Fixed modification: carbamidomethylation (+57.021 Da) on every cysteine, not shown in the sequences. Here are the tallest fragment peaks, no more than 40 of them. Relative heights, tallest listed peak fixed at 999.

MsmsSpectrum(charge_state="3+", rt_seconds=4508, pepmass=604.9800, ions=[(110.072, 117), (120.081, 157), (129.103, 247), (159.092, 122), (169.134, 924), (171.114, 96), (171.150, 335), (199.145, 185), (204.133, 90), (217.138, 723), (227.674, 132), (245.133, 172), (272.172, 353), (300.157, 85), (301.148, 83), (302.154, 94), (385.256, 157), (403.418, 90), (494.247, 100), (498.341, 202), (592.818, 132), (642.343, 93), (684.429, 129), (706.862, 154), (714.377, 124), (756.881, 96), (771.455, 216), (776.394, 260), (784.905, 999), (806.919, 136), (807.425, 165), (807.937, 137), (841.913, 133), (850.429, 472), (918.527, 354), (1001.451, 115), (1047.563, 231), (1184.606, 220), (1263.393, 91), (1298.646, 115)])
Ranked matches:
1. LMGVNNHEFSWLIPR	0.99
Monoisotopic mass: 1811.9141 Da
Error: +2.2 ppm
Matched intensity: 61%
Bonds covered: 12 of 14
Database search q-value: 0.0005
From protein: Carboxylesterase 3 (CES3, Q6UWW8)
Location: 340-354
Taxon: Homo sapiens
Measured neutral mass: 1811.918 Da
Fragment assignments: H immonium at 110.072, F immonium at 120.081, W immonium at 159.092, a2 at 217.138, b2 at 245.133, y2 at 272.172, b3 at 302.154, y3 at 385.256, y4 at 498.341, y9^2+ at 592.818, y5 at 684.429, y11^2+ at 706.862, y6 at 771.455, y13-NH3^2+ at 776.394, y13^2+ at 784.905, y14-NH3^2+ at 841.913, y14^2+ at 850.429, y7 at 918.527, y8 at 1047.563, y9 at 1184.606

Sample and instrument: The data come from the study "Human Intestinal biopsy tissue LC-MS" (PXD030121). Biological source: Homo sapiens. Biopsy ground in liquid nitrogen, TCA/acetone precipitation, urea solubilisation, reduction/alkylation, trypsin digestion; EASY-nLC 1200 nanoflow LC, Orbitrap Exploris 480, label-free. The sample: material: colon biopsy tissue; clinical group: severe ulcerative colitis; treatment: none (no infliximab history). Proteolysis was carried out with trypsin. Fragmentation: HCD; instrument: Orbitrap Exploris 480.